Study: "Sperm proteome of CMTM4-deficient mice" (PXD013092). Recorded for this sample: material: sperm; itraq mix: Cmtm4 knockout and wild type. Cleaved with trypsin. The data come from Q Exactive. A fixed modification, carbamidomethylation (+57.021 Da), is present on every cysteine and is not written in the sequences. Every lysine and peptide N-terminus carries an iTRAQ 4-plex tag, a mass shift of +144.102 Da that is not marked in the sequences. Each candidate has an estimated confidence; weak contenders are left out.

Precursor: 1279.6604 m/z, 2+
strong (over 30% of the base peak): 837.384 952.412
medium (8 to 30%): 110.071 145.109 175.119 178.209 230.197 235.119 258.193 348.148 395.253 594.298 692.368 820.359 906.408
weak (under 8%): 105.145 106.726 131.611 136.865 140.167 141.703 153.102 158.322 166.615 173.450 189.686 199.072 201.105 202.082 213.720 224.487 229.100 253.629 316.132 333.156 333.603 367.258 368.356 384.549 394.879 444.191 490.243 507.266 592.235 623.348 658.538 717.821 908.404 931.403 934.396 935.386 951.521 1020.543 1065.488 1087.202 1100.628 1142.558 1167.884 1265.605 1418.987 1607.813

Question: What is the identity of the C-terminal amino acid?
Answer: The residue is arginine (R).

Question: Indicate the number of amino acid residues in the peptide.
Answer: Length: 22 residues.

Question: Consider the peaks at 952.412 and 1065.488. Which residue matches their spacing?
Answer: A difference of 113.076 is observed; it matches leucine or isoleucine (L/I), residue mass 113.084.

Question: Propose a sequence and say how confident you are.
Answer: LHPMSQLSAAITVLN[+0.9840]NESNFAR
Confidence: 98%

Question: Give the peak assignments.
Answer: y(7) 837.384, y(8) 952.412, b(2) 395.253, imm. H 110.071, y(5) 594.298, y(1) 175.119, b(1) 258.193, intact tag 145.109, int. HP 235.119, y(7)-NH3 820.359, a(1) 230.197, b(5)-H2O 692.368, y(11) 1265.605, int. PMSQ 444.191, a(2) 367.258, y(15) 1607.813, y(8)-NH3 935.386, b(4) 623.348, y(4)-NH3 490.243, b(7) 951.521, b(8)-H2O 1020.543, y(8)-H2O 934.396, int. PM-CO 201.105, y(4) 507.266, y(9) 1065.488, y(21)-NH3²⁺ 1142.558, int. PMS 316.132, int. PM 229.100, int. NFA 333.156, int. SN 202.082

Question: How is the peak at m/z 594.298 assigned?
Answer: Assignment for m/z 594.298: y(5), i.e. the last 5 residues (SNFAR), charge 1+.